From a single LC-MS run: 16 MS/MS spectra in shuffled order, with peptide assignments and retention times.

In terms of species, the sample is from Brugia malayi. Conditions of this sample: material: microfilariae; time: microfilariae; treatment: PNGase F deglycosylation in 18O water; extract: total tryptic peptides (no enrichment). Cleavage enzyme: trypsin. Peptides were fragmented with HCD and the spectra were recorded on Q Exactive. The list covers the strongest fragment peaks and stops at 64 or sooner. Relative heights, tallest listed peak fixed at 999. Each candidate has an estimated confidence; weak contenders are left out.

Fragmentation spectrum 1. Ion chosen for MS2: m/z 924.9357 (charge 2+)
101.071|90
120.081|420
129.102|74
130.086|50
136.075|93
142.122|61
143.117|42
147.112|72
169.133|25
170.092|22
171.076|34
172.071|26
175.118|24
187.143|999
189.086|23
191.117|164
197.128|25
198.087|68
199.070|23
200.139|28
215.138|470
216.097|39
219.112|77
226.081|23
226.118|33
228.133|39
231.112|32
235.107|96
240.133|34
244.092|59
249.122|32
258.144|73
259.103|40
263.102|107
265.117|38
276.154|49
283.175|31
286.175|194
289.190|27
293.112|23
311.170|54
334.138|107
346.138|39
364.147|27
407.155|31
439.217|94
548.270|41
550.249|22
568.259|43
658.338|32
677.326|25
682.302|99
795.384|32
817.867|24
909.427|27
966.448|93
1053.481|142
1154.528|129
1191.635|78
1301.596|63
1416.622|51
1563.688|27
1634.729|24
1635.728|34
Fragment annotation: y1 (147.112), y2 (276.154), y3 (439.217), y4 (568.259), y5 (682.302), y6 (795.384), y7 (909.427), y8 (966.448), y9 (1053.481), y10 (1154.528), y11 (1301.596), y12 (1416.622), y13 (1563.688), y14 (1634.729), y14 2+ (817.867), b2 (215.138), b3 (286.175), b5 (548.270), y1-H2O (129.102), y1-NH3 (130.086), y2-H2O (258.144), y4-H2O (550.249), b2-H2O (197.128), b6-H2O (677.326), a2 (187.143), internal TS-H2O (171.076), internal GN (172.071), internal TS (189.086), internal AF-CO (191.117), internal NI-CO (200.139), internal NE-CO (216.097), internal AF (219.112), internal NE-H2O (226.081), internal NI (228.133), internal FT-H2O (231.112), internal FD-CO (235.107), internal NE (244.092), internal FT (249.122), internal SGN (259.103), internal FD (263.102), internal EY-CO (265.117), internal EY (293.112), internal AFD (334.138), internal DFT-H2O (346.138), internal DFT (364.147), internal NEY (407.155), imm(F) (120.081), imm(Y) (136.075), y14 isotope (1635.728)
Call: TIAFDFTSGNINEYEK, 0.99
RT: 87.4 min

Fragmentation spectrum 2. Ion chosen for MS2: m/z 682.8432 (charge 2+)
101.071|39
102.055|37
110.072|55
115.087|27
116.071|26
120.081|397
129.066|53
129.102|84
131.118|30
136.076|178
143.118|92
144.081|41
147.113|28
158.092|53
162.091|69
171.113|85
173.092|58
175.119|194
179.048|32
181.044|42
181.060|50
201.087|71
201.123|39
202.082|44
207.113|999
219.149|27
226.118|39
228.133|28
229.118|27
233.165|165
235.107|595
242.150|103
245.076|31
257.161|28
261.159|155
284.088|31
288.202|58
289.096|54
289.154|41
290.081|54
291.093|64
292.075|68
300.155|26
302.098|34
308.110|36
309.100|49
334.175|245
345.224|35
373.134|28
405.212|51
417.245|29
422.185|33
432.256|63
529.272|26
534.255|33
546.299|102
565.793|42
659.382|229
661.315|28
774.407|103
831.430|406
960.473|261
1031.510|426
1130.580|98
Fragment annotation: y1 (175.119), y3 (345.224), y4 (432.256), y5 (546.299), y6 (659.382), y7 (774.407), y8 (831.430), y9 (960.473), y10 (1031.510), y11 (1130.580), y11 2+ (565.793), b2 (235.107), b3 (334.175), b4 (405.212), b5 (534.255), y1-NH3 (158.092), y2-NH3 (257.161), y5-NH3 (529.272), a2 (207.113), internal VA-CO (143.118), internal VA (171.113), internal AE-CO (173.092), internal AE (201.087), internal DL-CO (201.123), internal NS (202.082), internal LN (228.133), internal DL (229.118), internal EGD-H2O (284.088), internal VAE (300.155), internal EGD (302.098), internal AEGD (373.134), imm(E) (102.055), imm(F) (120.081)
Call: SFVAEGDLNSAVR, 0.99
RT: 58.1 min

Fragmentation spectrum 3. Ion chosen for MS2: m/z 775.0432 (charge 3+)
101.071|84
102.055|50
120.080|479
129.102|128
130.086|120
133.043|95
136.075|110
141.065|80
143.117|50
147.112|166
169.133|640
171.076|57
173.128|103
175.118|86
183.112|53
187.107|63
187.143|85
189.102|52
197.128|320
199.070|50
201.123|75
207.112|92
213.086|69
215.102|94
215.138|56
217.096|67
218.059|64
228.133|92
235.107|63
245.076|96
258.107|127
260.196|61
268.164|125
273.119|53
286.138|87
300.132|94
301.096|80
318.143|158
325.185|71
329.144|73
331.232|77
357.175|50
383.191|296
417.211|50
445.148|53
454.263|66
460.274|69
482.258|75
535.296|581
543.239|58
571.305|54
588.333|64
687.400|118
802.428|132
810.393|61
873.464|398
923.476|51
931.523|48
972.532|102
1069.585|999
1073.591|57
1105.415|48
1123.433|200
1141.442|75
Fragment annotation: y1 (147.112), y2 (260.196), y3 (331.232), y4 (460.274), y5 (588.333), y6 (687.400), y7 (802.428), y8 (873.464), y9 (972.532), y10 (1069.585), y10 2+ (535.296), b2 (235.107), b11 (1141.442), y1-H2O (129.102), y1-NH3 (130.086), y5-NH3 (571.305), b2-H2O (217.096), b3-H2O (318.143), b4-H2O (417.211), b11-H2O (1123.433), a2 (207.112), internal PV-CO (169.133), internal TV-CO (173.128), internal TV-H2O (183.112), internal VD-CO (187.107), internal TI-CO (187.143), internal PV (197.128), internal TV (201.123), internal VD (215.102), internal TI (215.138), internal GC(cam) (218.059), internal VQ (228.133), internal DE (245.076), internal QE (258.107), internal PVA (268.164), internal VAD (286.138), internal QEA (329.144), internal VQE (357.175), internal PVAD (383.191), internal PVADV (482.258), imm(Q) (101.071), imm(E) (102.055), imm(F) (120.080), imm(C(cam)) (133.043)
Call: FSTVDESGC(cam)GTIPVADVQEALK, 0.99
RT: 90.3 min

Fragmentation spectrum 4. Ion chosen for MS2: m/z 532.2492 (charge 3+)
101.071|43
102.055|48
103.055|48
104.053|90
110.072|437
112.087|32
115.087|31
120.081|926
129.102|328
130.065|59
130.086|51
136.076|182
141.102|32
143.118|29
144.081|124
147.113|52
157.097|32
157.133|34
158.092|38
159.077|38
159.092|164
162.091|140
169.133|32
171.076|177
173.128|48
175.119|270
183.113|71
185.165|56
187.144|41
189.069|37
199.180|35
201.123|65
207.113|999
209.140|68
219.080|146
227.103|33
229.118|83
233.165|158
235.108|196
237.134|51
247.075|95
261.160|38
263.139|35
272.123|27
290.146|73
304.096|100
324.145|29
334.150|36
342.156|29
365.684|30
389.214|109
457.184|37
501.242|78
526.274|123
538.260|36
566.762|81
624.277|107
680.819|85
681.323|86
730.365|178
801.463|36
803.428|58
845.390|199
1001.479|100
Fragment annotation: y1 (175.119), y2 (290.146), y3 (389.214), y4 (526.274), y6 (730.365), y6 2+ (365.684), y7 (845.390), y9 (1001.479), y9 2+ (501.242), y10 2+ (566.762), y11 2+ (624.277), y12 2+ (680.819), b2 (235.108), y1-NH3 (158.092), a2 (207.113), internal GV-CO (129.102), internal GV (157.097), internal MG (189.069), internal ID-CO (201.123), internal HV-CO (209.140), internal DM-CO (219.080), internal ID (229.118), internal FI-CO (233.165), internal HV (237.134), internal DM (247.075), internal FI (261.160), internal GVD (272.123), internal DMG (304.096), internal GFH (342.156), internal DGFH (457.184), imm(M) (104.053), imm(H) (110.072), imm(R-NH3) (112.087), imm(F) (120.081), y12 2+ isotope (681.323)
Call: SFIDMGVDGFHVDR, 0.99
RT: 117.1 min

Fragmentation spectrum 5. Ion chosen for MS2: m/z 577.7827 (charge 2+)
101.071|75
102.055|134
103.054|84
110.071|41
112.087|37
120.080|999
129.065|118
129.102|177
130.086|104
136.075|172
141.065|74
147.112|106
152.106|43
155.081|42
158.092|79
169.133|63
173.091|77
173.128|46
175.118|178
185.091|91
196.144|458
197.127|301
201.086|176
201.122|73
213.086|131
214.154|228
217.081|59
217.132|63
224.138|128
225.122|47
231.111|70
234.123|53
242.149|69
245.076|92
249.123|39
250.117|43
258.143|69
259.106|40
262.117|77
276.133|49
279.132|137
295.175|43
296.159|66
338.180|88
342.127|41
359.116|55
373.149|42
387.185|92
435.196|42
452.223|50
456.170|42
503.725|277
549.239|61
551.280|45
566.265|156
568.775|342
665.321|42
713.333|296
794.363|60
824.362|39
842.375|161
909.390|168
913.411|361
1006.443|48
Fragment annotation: y1 (175.118), y2 (338.180), y3 (452.223), y4 (566.265), y5 (713.333), y6 (842.375), y7 (913.411), b2 (242.149), y1-NH3 (158.092), y3-NH3 (435.196), y4-NH3 (549.239), y6-H2O (824.362), b2-H2O (224.138), b2-NH3 (225.122), b3-H2O (295.175), b3-NH3 (296.159), a1 (101.071), a2 (214.154), parent-H2O 2+ (568.775), internal AE-CO (173.091), internal AE (201.086), internal FN-CO (234.123), internal FN (262.117), imm(E) (102.055), imm(R-NH3) (112.087), imm(F) (120.080), imm(Y) (136.075)
Call: QLAEFNNYR, 0.99
Likely interfering peptide: FPDENFQEK (2+, m/z 577.26): y1 (147.112), y4 (551.280), y5 (665.321), y6 (794.363), y7 (909.390), y8 (1006.443)
RT: 45.3 min

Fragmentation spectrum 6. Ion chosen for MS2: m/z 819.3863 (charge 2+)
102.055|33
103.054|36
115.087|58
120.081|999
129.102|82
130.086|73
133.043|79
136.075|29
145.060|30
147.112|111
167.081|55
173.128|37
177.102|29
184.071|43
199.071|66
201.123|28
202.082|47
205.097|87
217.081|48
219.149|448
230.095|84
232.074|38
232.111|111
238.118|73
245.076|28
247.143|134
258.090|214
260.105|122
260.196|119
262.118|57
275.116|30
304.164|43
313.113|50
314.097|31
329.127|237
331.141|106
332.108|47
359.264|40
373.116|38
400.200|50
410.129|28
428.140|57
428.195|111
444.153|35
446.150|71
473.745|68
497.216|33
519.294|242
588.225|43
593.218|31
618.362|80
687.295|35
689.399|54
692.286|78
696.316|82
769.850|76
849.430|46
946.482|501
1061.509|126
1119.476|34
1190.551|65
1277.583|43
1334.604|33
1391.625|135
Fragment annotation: y1 (147.112), y2 (260.196), y3 (359.264), y4 (519.294), y5 (618.362), y6 (689.399), y7 (849.430), y8 (946.482), y8 2+ (473.745), y9 (1061.509), y10 (1190.551), y11 (1277.583), y12 (1334.604), y13 (1391.625), y13 2+ (696.316), y14 2+ (769.850), b2 (247.143), b3 (304.164), b7 (692.286), b11 (1119.476), y1-H2O (129.102), y1-NH3 (130.086), a2 (219.149), internal GS (145.060), internal FG-CO (177.102), internal GGS-H2O (184.071), internal SE-H2O (199.071), internal GGS (202.082), internal FG (205.097), internal SE (217.081), internal PC(cam)-CO (230.095), internal C(cam)A (232.074), internal VC(cam)-CO (232.111), internal ED (245.076), internal PC(cam) (258.090), internal VC(cam) (260.105), internal FGG (262.118), internal SED-H2O (314.097), internal PC(cam)A (329.127), internal C(cam)AV (331.141), internal SED (332.108), internal DPC(cam) (373.116), internal PC(cam)AV (428.195), internal DPC(cam)A (444.153), internal PC(cam)AVC(cam) (588.225), internal PC(cam)AVC(cam)V (687.295), imm(E) (102.055), imm(F) (120.081), imm(C(cam)) (133.043)
Call: VFGGSEDPC(cam)AVC(cam)VLK, 0.99
RT: 68.5 min

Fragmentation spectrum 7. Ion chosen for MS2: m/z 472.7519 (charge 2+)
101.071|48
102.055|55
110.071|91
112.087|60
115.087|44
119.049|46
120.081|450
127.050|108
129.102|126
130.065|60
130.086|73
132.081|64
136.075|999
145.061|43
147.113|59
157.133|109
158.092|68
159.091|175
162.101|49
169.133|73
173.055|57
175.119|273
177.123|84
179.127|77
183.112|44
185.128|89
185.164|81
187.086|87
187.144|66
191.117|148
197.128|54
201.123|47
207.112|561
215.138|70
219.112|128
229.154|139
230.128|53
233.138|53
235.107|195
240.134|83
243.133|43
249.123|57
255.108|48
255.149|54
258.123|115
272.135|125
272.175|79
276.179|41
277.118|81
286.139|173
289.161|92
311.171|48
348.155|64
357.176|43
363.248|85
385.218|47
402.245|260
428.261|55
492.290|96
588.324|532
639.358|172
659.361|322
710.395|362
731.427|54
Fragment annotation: y1 (175.119), y2 (289.161), y3 (402.245), y4 (588.324), y5 (659.361), b2 (173.055), b3 (286.139), b4 (357.176), y1-NH3 (158.092), y2-NH3 (272.135), y3-NH3 (385.218), a2 (145.061), imm(R-NH3) (112.087), imm(W) (159.091)
Call: GDLAWINR, 0.99
RT: 55.6 min

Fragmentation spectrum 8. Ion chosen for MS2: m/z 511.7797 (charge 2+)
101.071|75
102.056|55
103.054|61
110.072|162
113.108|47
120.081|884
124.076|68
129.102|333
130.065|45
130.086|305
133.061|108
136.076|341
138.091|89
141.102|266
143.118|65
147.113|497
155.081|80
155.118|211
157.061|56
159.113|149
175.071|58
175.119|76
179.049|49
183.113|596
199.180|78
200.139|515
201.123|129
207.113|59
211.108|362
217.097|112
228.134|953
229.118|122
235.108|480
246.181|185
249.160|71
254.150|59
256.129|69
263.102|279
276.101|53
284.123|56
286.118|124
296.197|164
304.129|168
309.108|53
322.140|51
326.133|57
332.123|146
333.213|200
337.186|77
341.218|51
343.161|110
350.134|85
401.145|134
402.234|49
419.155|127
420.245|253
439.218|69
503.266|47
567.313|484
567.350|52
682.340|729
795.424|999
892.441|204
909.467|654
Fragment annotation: y1 (147.113), y2 (246.181), y3 (333.213), y4 (420.245), y5 (567.313), y6 (682.340), y7 (795.424), y8 (909.467), b2 (228.134), b3 (341.218), y1-H2O (129.102), y1-NH3 (130.086), y4-H2O (402.234), y8-NH3 (892.441), b2-NH3 (211.108), b4-NH3 (439.218), a2 (200.139), parent-NH3 2+ (503.266), internal SS-H2O (157.061), internal SS (175.071), internal ID-CO (201.123), internal FS-CO (207.113), internal FS-H2O (217.097), internal ID (229.118), internal FS (235.108), internal DF (263.102), internal FSS-H2O (304.129), internal FSS (322.140), internal DFS-H2O (332.123), internal NID (343.161), internal DFS (350.134), imm(F) (120.081)
Call: INIDFSSVK, 0.99
RT: 64.3 min

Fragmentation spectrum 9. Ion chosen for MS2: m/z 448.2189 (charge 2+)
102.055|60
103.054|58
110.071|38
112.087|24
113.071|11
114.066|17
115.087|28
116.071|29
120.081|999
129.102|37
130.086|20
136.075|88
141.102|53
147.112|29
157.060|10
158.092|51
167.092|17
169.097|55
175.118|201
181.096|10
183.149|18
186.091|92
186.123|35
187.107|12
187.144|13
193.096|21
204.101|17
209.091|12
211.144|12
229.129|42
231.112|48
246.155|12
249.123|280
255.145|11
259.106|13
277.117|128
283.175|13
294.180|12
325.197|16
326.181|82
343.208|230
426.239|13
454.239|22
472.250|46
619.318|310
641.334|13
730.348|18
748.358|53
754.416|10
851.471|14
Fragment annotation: y1 (175.118), y2 (246.155), y3 (343.208), y4 (472.250), y5 (619.318), y6 (748.358), b2 (277.117), y1-NH3 (158.092), y2-NH3 (229.129), y3-H2O (325.197), y3-NH3 (326.181), y4-H2O (454.239), y6-H2O (730.348), b2-H2O (259.106), a2 (249.123), internal PA-CO (141.102), internal PA (169.097), imm(E) (102.055), imm(R-NH3) (112.087), imm(F) (120.081)
Call: FEFEPAR, 0.99
RT: 46.2 min

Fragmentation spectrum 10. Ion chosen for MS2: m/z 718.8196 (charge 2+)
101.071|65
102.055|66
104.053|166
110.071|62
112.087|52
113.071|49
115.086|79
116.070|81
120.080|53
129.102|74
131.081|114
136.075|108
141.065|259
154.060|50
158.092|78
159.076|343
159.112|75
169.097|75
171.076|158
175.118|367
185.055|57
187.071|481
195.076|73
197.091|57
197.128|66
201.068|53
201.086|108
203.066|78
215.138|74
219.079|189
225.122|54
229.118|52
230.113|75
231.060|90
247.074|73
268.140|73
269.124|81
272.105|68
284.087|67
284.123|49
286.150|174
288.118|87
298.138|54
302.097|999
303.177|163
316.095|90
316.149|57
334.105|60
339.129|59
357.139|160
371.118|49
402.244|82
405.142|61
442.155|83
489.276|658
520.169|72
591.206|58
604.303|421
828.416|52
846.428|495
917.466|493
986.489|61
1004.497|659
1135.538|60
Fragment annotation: y1 (175.118), y2 (303.177), y3 (402.244), y4 (489.276), y5 (604.303), y7 (846.428), y8 (917.466), y9 (1004.497), y10 (1135.538), b2 (187.071), b3 (302.097), b5 (520.169), b6 (591.206), y1-NH3 (158.092), y2-NH3 (286.150), y7-H2O (828.416), y9-H2O (986.489), b3-H2O (284.087), a2 (159.076), internal DS-H2O (185.055), internal MS-H2O (201.068), internal AE (201.086), internal DS (203.066), internal MS (219.079), internal LD (229.118), internal DD (231.060), internal DM (247.074), internal SAE (288.118), internal LDS-H2O (298.138), internal DMS-H2O (316.095), internal LDS (316.149), internal DMS (334.105), internal DMSA (405.142), imm(Q) (101.071), imm(E) (102.055), imm(M) (104.053), imm(R-NH3) (112.087)
Call: ADDMSAELDSVQR, 0.99
RT: 54.5 min

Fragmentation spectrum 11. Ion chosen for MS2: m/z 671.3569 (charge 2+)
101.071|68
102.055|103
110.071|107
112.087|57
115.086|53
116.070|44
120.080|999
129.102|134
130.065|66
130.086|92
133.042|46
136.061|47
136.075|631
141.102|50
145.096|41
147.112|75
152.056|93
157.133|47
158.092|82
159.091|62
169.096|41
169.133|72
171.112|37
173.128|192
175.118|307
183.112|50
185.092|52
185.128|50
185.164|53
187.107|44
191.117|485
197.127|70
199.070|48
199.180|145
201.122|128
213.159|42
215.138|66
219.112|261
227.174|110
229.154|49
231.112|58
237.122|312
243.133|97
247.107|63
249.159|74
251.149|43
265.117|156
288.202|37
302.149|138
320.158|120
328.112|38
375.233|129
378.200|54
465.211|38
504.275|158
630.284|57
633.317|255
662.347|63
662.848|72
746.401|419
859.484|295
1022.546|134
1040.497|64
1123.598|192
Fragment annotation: y1 (175.118), y2 (288.202), y3 (375.233), y4 (504.275), y5 (633.317), y6 (746.401), y7 (859.484), y8 (1022.546), y9 (1123.598), b2 (219.112), b3 (320.158), y1-NH3 (158.092), b3-H2O (302.149), b4-H2O (465.211), a2 (191.117), parent-H2O 2+ (662.347), internal SI-CO (173.128), internal SI-H2O (183.112), internal LL-CO (199.180), internal SI (201.122), internal LE-CO (215.138), internal LL (227.174), internal TY-CO (237.122), internal LE (243.133), internal TY-H2O (247.107), internal TY (265.117), internal TYL (378.200), imm(E) (102.055), imm(R-NH3) (112.087), imm(F) (120.080), imm(Y) (136.075), parent-H2O 2+ isotope (662.848)
Call: AFTYLLEESIR, 0.99
RT: 104.2 min

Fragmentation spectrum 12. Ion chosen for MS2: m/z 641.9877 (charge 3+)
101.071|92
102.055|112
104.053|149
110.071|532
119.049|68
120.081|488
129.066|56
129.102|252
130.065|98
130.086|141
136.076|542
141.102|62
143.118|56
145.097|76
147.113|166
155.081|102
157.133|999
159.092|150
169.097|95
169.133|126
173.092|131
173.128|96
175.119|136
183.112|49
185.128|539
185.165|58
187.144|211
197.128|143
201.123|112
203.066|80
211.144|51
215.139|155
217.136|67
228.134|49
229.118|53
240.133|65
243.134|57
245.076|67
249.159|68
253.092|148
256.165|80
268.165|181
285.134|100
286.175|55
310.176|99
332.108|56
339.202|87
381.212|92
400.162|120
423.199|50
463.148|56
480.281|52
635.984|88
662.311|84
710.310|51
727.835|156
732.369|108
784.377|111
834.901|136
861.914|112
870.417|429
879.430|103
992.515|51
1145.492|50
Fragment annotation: y1 (147.113), y2 (310.176), y3 (381.212), y4 (480.281), y6 (732.369), y7 (879.430), y8 (992.515), y11 2+ (662.311), y12 2+ (727.835), y13 2+ (784.377), y14 2+ (834.901), y15 2+ (870.417), b2 (185.128), b3 (256.165), y1-H2O (129.102), y1-NH3 (130.086), y15-NH3 2+ (861.914), b4-H2O (339.202), a2 (157.133), parent-H2O 3+ (635.984), internal AT-CO (145.097), internal AT-H2O (155.081), internal AT (173.092), internal TL-CO (187.144), internal TL-H2O (197.128), internal SD (203.066), internal TL (215.139), internal EI (243.134), internal DE (245.076), internal HD (253.092), internal IAT-H2O (268.165), internal FH (285.134), internal IAT (286.175), internal SDE (332.108), internal FHD (400.162), internal HDVA (423.199), internal MSDE (463.148), imm(E) (102.055), imm(M) (104.053), imm(H) (110.071), imm(F) (120.081), imm(Y) (136.076)
Call: AIATLMSDEIFHDVAYK, 0.99
RT: 135.3 min

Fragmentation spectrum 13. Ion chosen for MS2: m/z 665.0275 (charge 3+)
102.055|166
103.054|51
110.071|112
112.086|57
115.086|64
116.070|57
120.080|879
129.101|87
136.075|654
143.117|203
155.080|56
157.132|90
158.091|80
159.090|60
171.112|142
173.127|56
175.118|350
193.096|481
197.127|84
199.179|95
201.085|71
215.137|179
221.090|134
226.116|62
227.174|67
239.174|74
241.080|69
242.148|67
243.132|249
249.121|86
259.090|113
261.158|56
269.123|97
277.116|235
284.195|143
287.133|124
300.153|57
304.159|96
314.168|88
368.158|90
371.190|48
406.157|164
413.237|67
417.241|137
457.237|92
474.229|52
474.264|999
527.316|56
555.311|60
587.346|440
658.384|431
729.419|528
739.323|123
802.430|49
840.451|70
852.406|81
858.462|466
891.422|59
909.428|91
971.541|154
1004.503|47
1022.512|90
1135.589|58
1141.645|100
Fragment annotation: y1 (175.118), y2 (304.159), y3 (417.241), y4 (474.264), y5 (587.346), y6 (658.384), y7 (729.419), y8 (858.462), y9 (971.541), y11 (1141.645), b2 (221.090), b3 (368.158), b6 (739.323), b7 (852.406), b8 (909.428), b9 (1022.512), b10 (1135.589), y1-NH3 (158.091), y2-NH3 (287.133), y4-NH3 (457.237), y8-H2O (840.451), b8-H2O (891.422), b9-H2O (1004.503), a2 (193.096), internal IG-CO (143.117), internal IG (171.112), internal LI-CO (199.179), internal EA (201.085), internal EL-CO (215.137), internal LI (227.174), internal EE-H2O (241.080), internal ALG (242.148), internal EL (243.132), internal FE-CO (249.121), internal EE (259.090), internal FE (277.116), internal LIG (284.195), internal GLE (300.153), internal LEA (314.168), internal FEE (406.157), internal ELIG (413.237), imm(E) (102.055), imm(R-NH3) (112.086), imm(F) (120.080), imm(Y) (136.075)
Call: GYFEELIGLLEAALGLER, 0.99
RT: 162.1 min

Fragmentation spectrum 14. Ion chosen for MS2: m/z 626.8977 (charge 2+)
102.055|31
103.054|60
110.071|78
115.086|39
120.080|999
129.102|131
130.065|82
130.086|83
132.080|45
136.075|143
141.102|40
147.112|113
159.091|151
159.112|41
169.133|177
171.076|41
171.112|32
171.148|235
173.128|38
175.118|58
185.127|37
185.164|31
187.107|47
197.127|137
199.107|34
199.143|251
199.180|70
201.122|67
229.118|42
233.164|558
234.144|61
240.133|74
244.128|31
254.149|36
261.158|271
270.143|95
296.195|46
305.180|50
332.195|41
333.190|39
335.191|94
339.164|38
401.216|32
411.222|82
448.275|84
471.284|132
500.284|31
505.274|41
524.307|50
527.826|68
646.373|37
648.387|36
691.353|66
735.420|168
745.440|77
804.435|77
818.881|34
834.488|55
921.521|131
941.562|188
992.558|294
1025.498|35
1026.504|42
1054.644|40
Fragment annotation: y1 (147.112), y3 (305.180), y6 (646.373), y7 (745.440), y9 (941.562), y9 2+ (471.284), y10 (1054.644), y10 2+ (527.826), b2 (199.143), y1-H2O (129.102), y1-NH3 (130.086), y2-NH3 (201.122), a2 (171.148), internal PVV (296.195), internal PVVD (411.222), internal PVVDL (524.307)
Call: VVLPVVDLISAK, 0.99
Likely interfering peptide: FLASVSTVLTSK (2+, m/z 626.86): y2 (234.144), b2 (261.158), b3 (332.195), y3 (335.191), y4 (448.275), y6 (648.387), y7 (735.420), y8 (834.488), y9 (921.521), y10 (992.558)
RT: 102.7 min

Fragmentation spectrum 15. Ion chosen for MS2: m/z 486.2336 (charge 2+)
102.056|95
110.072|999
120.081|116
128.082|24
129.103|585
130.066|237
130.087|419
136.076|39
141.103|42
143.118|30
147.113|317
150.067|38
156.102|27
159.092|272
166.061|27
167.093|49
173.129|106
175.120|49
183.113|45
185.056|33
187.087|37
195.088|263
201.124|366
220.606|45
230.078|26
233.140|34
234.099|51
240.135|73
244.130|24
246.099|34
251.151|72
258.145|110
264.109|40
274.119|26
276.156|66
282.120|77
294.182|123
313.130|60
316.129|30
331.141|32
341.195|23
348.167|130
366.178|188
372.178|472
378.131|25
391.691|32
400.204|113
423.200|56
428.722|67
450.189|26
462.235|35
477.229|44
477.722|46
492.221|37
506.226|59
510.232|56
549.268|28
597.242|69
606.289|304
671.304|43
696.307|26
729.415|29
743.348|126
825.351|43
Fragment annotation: y1 (147.113), y2 (276.156), y3 (462.235), b2 (258.145), b4 (510.232), b5 (696.307), b6 (825.351), y1-H2O (129.103), y1-NH3 (130.087), b2-H2O (240.135), b4-H2O (492.221), a1 (102.056), parent-H2O 2+ (477.229), parent-NH3 2+ (477.722), imm(H) (110.072), imm(W) (159.092)
Call: EKHDWEK, 0.90
RT: 27.9 min

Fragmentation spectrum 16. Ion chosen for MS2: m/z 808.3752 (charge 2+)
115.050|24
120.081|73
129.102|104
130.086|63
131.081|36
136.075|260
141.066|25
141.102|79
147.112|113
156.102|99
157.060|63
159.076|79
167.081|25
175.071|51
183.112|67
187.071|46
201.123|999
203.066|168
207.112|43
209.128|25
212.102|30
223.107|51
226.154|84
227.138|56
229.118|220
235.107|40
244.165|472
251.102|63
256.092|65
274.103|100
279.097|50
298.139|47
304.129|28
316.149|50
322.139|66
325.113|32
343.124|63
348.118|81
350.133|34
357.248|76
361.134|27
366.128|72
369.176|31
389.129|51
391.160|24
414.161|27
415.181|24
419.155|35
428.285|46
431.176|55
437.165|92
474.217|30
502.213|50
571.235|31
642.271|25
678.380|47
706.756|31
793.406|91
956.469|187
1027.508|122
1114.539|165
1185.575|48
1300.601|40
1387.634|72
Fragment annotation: y1 (147.112), y2 (244.165), y3 (357.248), y4 (428.285), y6 (678.380), y7 (793.406), y8 (956.469), y9 (1027.508), y10 (1114.539), y11 (1185.575), y12 (1300.601), y13 (1387.634), b2 (229.118), b3 (316.149), b4 (431.176), b5 (502.213), y1-H2O (129.102), y1-NH3 (130.086), y2-H2O (226.154), y2-NH3 (227.138), b3-H2O (298.139), b6-H2O (571.235), b7-H2O (642.271), a2 (201.123), a5 (474.217), internal AS-CO (131.081), internal AS-H2O (141.066), internal AS (159.076), internal SD-CO (175.071), internal DA (187.071), internal SD (203.066), internal AY-CO (207.112), internal SY-CO (223.107), internal AY (235.107), internal SY (251.102), internal SDA-H2O (256.092), internal SDA (274.103), internal YD (279.097), internal SAY-H2O (304.129), internal SAY (322.139), internal YDS-H2O (348.118), internal AYD (350.133), internal SDAS (361.134), internal YDS (366.128), internal SAYD (437.165), imm(Y) (136.075)
Call: DISDASAYDSYALPK, 0.99
RT: 73.7 min